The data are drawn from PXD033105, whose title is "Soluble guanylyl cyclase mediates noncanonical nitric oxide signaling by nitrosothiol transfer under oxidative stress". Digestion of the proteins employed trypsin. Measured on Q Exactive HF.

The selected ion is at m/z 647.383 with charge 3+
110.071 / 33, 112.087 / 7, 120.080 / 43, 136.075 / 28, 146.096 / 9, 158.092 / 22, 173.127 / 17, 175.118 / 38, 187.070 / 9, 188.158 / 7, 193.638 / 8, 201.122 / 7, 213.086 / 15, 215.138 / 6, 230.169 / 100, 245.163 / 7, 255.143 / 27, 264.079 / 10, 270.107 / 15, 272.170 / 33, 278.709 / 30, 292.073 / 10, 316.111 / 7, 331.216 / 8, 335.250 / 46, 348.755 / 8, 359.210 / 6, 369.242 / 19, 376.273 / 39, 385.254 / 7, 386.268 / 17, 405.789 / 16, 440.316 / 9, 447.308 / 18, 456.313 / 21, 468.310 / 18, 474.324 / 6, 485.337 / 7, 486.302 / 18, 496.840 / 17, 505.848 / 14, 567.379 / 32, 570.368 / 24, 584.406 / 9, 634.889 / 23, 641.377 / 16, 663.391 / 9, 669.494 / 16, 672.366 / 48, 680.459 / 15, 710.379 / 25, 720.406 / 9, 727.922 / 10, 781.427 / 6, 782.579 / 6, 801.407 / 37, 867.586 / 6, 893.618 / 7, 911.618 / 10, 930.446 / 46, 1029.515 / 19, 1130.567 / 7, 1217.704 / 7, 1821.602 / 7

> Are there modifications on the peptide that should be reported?
Yes, specifically a TMT 6/10/11-plex tag on the N-terminus.

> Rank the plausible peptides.
(tmt)-RVVILTVEEGETIPR
Certainty: 0.99
Could also be: none close

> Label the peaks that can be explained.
[(175.118, "y1"), (272.170, "y2"), (385.254, "y3"), (486.302, "y4"), (672.366, "y6"), (801.407, "y7"), (930.446, "y8"), (1029.515, "y9"), (1130.567, "y10"), (386.268, "b1"), (193.638, "b1^2"), (485.337, "b2"), (584.406, "b3"), (405.789, "b5^2"), (911.618, "b6"), (456.313, "b6^2"), (505.848, "b7^2"), (570.368, "b8^2"), (634.889, "b9^2"), (727.922, "b11^2"), (158.092, "y1-NH3"), (255.143, "y2-NH3"), (468.310, "b2-NH3"), (567.379, "b3-NH3"), (680.459, "b4-NH3"), (447.308, "b6-H2O^2"), (496.840, "b7-H2O^2"), (641.377, "parent-H2O^3"), (173.127, "int. TV-CO"), (187.070, "int. EG"), (201.122, "int. TV"), (215.138, "int. LT"), (316.111, "int. EEG"), (112.087, "imm. R-NH3"), (230.169, "intact tag")]

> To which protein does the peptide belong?
Immunoglobulin superfamily member 10 (Igsf10, Q6WRH9, Rattus norvegicus), residues 1902 to 1916.

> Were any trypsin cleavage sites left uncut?
1 left uncut: after R1.

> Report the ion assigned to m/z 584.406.
The peak at m/z 584.406 is assigned to b3, which represents the first 3 residues (RVV), charge 1+.

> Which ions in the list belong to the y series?
y1, y2, y3, y4, y6, y7, y8, y9 and y10.